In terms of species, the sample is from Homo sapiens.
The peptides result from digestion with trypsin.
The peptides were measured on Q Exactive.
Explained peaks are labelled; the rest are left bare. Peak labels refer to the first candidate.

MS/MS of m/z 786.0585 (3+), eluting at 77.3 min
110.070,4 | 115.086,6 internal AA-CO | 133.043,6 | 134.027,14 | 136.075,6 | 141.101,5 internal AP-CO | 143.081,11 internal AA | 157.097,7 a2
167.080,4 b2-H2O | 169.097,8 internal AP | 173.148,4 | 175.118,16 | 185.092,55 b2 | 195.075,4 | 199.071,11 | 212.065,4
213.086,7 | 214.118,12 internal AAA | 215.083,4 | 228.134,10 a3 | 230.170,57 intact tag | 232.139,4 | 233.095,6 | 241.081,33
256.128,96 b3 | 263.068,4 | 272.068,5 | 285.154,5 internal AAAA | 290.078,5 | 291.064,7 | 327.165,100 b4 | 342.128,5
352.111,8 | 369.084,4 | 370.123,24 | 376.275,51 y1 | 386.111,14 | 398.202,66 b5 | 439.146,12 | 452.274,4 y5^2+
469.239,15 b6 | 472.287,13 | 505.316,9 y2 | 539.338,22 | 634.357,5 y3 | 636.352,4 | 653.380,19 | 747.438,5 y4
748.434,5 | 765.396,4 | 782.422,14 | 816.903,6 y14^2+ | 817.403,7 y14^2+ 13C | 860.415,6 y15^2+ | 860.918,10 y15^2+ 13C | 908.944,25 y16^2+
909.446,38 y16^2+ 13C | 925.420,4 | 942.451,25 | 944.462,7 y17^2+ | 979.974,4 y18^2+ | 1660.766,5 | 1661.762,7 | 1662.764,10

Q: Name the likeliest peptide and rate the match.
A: [Acetyl]-AAAAAAAPSGGGGGGEEERLEEK[TMT6plex]
Confidence in the match: 99%